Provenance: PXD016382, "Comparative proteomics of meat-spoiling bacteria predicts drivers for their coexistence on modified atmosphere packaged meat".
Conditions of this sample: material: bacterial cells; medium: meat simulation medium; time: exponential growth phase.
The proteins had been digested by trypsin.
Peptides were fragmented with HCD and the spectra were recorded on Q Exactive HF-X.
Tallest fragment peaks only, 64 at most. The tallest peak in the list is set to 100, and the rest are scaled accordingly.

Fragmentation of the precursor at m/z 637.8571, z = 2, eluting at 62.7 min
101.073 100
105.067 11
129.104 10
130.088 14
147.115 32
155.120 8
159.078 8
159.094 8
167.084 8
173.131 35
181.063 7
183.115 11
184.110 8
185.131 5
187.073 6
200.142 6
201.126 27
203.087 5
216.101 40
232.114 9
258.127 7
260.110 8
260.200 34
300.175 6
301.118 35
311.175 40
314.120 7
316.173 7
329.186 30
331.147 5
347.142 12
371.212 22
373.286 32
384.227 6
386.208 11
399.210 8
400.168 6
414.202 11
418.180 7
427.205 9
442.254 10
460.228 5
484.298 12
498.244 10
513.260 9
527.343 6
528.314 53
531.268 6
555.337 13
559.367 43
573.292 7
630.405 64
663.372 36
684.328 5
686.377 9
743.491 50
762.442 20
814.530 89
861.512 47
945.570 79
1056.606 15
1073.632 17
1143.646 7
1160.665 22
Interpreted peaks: 663.372 = y(5), 762.442 = y(6), 861.512 = y(7), 187.073 = b(2), 301.118 = b(4), 414.202 = b(5), 159.078 = a(2), 216.101 = a(3), 386.208 = a(5)
Top candidate: DAGGIVVPFLMR (0.90)
Mods: none | Chemical formula: C58H95N15O15S | Intensity explained: 16% | Cleavages seen: 5 of 11
Apparently also in the isolation window: LSQMALAWLLK [z=2] - 147.115 = y(1), 201.126 = b(2), 260.200 = y(2), 329.186 = b(3), 373.286 = y(3), 460.228 = b(4), 531.268 = b(5), 559.367 = y(4), 630.405 = y(5), 743.491 = y(6), 814.530 = y(7), 945.570 = y(8), 1073.632 = y(9), 1160.665 = y(10)